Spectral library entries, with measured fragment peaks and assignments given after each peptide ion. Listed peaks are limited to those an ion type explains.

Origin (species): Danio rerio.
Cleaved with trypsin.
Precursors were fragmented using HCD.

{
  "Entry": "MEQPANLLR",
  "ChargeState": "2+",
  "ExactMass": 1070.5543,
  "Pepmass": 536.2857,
  "data": [[175.119,147,"y1"],[233.096,219,"a2"],[240.098,98,"internal EQ-H2O"],[258.109,52,"internal EQ"],[261.091,171,"b2"],[283.141,34,"internal PAN"],[288.204,41,"y2"],[342.215,84,"y6(2+)"],[389.150,48,"b3"],[396.225,33,"internal PANL"],[401.288,38,"y3"],[515.331,49,"y4"],[586.369,93,"y5"],[666.395,48,"y6-NH3"],[683.421,999,"y6"],[794.454,85,"y7-NH3"],[811.480,234,"y7"],[922.513,24,"y8-H2O"],[923.496,25,"y8-NH3"],[940.522,93,"y8"]]
}
Estimated probability: 99%

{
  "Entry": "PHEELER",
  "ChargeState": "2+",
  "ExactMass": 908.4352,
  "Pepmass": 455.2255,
  "data": [[102.055,22,"imm. E"],[110.072,510,"imm. H"],[112.087,20,"imm. R-NH3"],[158.093,34,"y1-NH3"],[175.120,227,"y1"],[207.125,137,"a2"],[217.109,24,"b2-H2O"],[225.124,11,"internal EL-H2O"],[235.120,418,"b2"],[239.115,46,"internal HE-CO"],[243.135,19,"internal EL"],[249.099,24,"internal HE-H2O"],[259.094,20,"internal EE"],[267.110,98,"internal HE"],[287.136,25,"y2-NH3"],[304.162,20,"y2"],[354.167,12,"internal EEL-H2O"],[364.163,23,"b3"],[372.179,16,"internal EEL"],[378.143,21,"internal HEE-H2O"],[396.154,21,"internal HEE"],[397.696,14,"y6-H2O(2+)"],[398.191,11,"y6-NH3(2+)"],[400.221,16,"y3-NH3"],[406.700,999,"y6(2+)"],[417.247,99,"y3"],[446.221,25,"prec-H2O(2+)"],[493.206,18,"b4"],[509.236,23,"internal HEEL"],[528.280,26,"y4-H2O"],[546.290,251,"y4"],[657.321,76,"y5-H2O"],[675.333,851,"y5"],[735.330,12,"b6"],[795.371,17,"y6-NH3"],[812.392,321,"y6"]]
}
Estimated probability: 99%

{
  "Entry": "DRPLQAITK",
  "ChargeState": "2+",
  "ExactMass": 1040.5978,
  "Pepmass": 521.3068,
  "data": [[129.103,438,"y1-H2O"],[130.087,264,"y1-NH3"],[147.113,461,"y1"],[157.134,27,"internal AI-CO"],[185.129,32,"internal AI"],[215.140,47,"internal IT"],[230.150,167,"y2-H2O"],[231.135,24,"y2-NH3"],[248.161,644,"y2"],[255.109,202,"b2-NH3"],[272.136,135,"b2"],[286.177,21,"internal AIT"],[305.670,239,"b5(2+)"],[339.203,42,"internal PLQ"],[341.188,201,"b6(2+)"],[361.245,56,"y3"],[385.743,48,"y7(2+)"],[410.241,68,"internal PLQA"],[432.282,54,"y4"],[448.254,108,"b8(2+)"],[454.277,21,"a4"],[454.788,21,"y8-H2O(2+)"],[463.794,395,"y8(2+)"],[482.273,97,"b4"],[512.302,93,"prec-H2O(2+)"],[512.796,51,"prec-NH3(2+)"],[523.326,25,"internal PLQAI"],[560.342,22,"y5"],[582.337,37,"a5"],[610.332,318,"b5"],[653.375,267,"a6"],[664.343,45,"b6-NH3"],[681.369,999,"b6"],[766.458,561,"a7"],[770.479,164,"y7"],[777.429,27,"b7-NH3"],[794.454,631,"b7"],[867.507,166,"a8"],[877.491,70,"b8-H2O"],[895.502,220,"b8"]]
}
Estimated probability: 99%

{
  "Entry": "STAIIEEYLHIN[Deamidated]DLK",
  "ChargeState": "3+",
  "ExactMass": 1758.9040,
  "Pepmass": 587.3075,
  "data": [[161.093,509,"a2"],[171.077,852,"b2-H2O"],[189.087,391,"b2"],[242.114,999,"b3-H2O"],[260.125,353,"b3"],[260.198,839,"y2"],[372.178,178,"internal IEE"],[481.204,143,"internal HIN[Deamidated]D"],[490.253,375,"y4"],[603.337,233,"y5"],[637.820,244,"y10(2+)"],[694.362,342,"y11(2+)"],[740.395,513,"y6"],[742.353,191,"b13-NH3(2+)"],[853.480,206,"y7"],[1016.547,247,"y8"],[1145.586,285,"y9"],[1274.637,315,"y10"]]
}
Estimated probability: 95%